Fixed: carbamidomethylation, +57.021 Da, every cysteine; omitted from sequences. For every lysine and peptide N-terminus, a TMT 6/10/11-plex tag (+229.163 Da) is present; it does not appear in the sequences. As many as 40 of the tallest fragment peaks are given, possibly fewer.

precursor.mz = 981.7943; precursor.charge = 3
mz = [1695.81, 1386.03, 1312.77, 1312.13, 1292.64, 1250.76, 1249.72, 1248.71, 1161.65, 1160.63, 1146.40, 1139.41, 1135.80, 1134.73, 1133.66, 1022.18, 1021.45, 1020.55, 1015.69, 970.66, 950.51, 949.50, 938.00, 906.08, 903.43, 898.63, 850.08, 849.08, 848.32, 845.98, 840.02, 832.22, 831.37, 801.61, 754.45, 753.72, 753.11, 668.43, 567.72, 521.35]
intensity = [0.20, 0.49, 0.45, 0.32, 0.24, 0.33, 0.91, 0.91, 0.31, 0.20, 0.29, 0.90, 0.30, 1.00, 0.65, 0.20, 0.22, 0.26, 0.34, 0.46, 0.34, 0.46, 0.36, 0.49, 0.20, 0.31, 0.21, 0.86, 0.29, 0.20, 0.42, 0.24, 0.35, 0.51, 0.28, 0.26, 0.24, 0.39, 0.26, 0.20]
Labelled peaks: 521.35: y4+, 668.43: y5+ +F, 831.37: y6+ +Y, 1160.63: y9+ +NTN, 1695.81: y14+, 848.32: y14++, 906.08: y15++ +D, 1020.55: b7+, 1133.66: b8+ +I, 1248.71: b9+ +D, 949.50: b6+ or b15++, 832.22: y6+ 13C, 1021.45: b7+ 13C
Best hit: NMDYPVAIDPSGYMNTNYFQAFR 0.90
Modifications: only the fixed ones | Molecular formula: C130[13C]4H192N31[15N]O39S2 | Calculated monoisotopic mass: 2942.3570 Da | Error: +1.4 ppm | Explained intensity: 31% | Bond coverage: 7 of 22 | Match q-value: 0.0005 | Source protein: Thiol-disulfide oxidoreductase ResA (PAPYR_6216, A0ABQ8UIR7) | Observed mass: 2942.361 Da | Order not shown by the fragments: N1-A7, P10-M14, N15-N17, Q20-R23

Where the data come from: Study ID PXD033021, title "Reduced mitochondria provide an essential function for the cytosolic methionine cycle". The sample originates from Paratrimastix pyriformis. The sample: material: cells; tmt channels: differential centrifugation subcellular fractions (LOPIT). Protease for the digest: trypsin. The instrument was Orbitrap Fusion, and the fragmentation method was CID. Fragment masses are of low resolution, good to about 0.5 m/z.